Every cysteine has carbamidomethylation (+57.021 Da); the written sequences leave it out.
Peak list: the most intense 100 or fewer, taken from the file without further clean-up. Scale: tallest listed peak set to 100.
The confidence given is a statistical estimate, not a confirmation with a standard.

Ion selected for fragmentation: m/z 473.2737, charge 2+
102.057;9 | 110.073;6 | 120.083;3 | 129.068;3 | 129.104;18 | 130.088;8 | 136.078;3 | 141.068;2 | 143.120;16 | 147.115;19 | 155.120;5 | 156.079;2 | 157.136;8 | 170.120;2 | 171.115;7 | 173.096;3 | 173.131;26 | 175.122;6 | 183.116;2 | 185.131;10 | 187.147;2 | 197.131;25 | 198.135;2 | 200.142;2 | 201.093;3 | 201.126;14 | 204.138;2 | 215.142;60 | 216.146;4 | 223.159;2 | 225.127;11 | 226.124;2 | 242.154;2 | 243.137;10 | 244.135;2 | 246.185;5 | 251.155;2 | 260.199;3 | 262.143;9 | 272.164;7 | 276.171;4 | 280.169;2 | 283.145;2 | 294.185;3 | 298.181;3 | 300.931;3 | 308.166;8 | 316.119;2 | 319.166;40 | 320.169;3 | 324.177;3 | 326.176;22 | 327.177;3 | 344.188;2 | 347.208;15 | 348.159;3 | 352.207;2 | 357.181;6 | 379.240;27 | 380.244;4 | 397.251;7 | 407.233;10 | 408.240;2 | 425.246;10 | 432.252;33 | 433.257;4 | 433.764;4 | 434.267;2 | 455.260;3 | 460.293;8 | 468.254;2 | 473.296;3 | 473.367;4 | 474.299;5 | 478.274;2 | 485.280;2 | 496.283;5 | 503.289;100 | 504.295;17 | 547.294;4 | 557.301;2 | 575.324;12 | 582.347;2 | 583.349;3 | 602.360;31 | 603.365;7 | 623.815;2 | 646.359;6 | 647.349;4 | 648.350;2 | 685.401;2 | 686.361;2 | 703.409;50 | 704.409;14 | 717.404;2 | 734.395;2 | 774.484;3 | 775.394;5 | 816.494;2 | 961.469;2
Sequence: ELTVALGDK 99%
Molecular formula: C41H72N10O15
Precursor mass error: +15.8 ppm
Intensity explained: 69%
Cleavages seen: 8 of 8
Precursor neutral mass: 944.533 Da
Peak assignments: 147.115 y1, 262.143 y2, 319.166 y3, 432.252 y4, 503.289 y5, 602.360 y6, 703.409 y7, 352.207 y7 2+, 816.494 y8, 243.137 b2, 344.188 b3, 129.104 y1-H2O, 130.088 y1-NH3, 244.135 y2-H2O, 485.280 y5-H2O, 685.401 y7-H2O, 225.127 b2-H2O, 326.176 b3-H2O, 425.246 b4-H2O, 496.283 b5-H2O, 102.057 a1, 215.142 a2, 143.120 VA-CO internal, 157.136 AL-CO internal, 171.115 VA internal, 173.131 TV-CO internal, 183.116 TV-H2O internal, 185.131 AL internal, 201.126 TV internal, 242.154 ALG internal, 272.164 TVA internal, 357.181 ALGD internal, 216.146 a2 iso1, 320.169 y3 iso1, 327.177 b3-H2O iso1, 433.257 y4 iso1, 504.295 y5 iso1, 603.365 y6 iso1, 704.409 y7 iso1
Likely also present: AKFEAVAEDIATR (3+, m/z 474.26): 175.122 y1, 200.142 b2, 276.171 y2, 347.208 y3, 460.293 y4, 547.294 b5, 575.324 y5, 717.404 b7

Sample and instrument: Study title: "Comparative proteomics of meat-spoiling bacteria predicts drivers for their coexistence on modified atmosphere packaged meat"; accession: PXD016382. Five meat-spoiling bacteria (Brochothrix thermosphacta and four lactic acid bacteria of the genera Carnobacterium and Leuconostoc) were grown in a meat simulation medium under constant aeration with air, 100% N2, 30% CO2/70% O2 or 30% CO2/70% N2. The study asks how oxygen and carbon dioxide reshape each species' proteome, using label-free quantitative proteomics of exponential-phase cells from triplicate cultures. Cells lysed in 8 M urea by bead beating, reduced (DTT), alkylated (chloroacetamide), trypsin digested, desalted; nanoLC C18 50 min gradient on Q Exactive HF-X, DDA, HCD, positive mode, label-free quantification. Conditions of this sample: material: bacterial cells; medium: meat simulation medium; time: exponential growth phase. Cleaved with trypsin. Acquired on Q Exactive HF-X with HCD.